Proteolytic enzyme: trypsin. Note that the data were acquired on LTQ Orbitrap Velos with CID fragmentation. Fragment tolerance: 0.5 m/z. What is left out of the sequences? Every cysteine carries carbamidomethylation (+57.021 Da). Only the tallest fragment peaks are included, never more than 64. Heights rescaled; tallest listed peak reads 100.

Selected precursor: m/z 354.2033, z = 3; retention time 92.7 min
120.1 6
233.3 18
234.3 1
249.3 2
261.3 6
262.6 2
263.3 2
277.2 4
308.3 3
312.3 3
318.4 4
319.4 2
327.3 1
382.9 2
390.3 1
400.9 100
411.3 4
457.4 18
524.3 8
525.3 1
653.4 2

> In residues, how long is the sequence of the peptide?
8 residues.

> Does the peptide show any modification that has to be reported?
No modification to report.

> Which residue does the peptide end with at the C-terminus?
R (arginine).

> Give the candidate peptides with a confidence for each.
FLFEIVHR
Confidence: 99%
Lower-ranked matches: n/a

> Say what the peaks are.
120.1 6 n/a
233.3 18 a2
234.3 1 n/a
249.3 2 n/a
261.3 6 b2
262.6 2 n/a
263.3 2 n/a
277.2 4 n/a
308.3 3 n/a
312.3 3 y2
318.4 4 y5-H2O++
319.4 2 n/a
327.3 1 n/a
382.9 2 n/a
390.3 1 n/a
400.9 100 y6++
411.3 4 y3
457.4 18 y7++
524.3 8 y4
525.3 1 y4 13C
653.4 2 n/a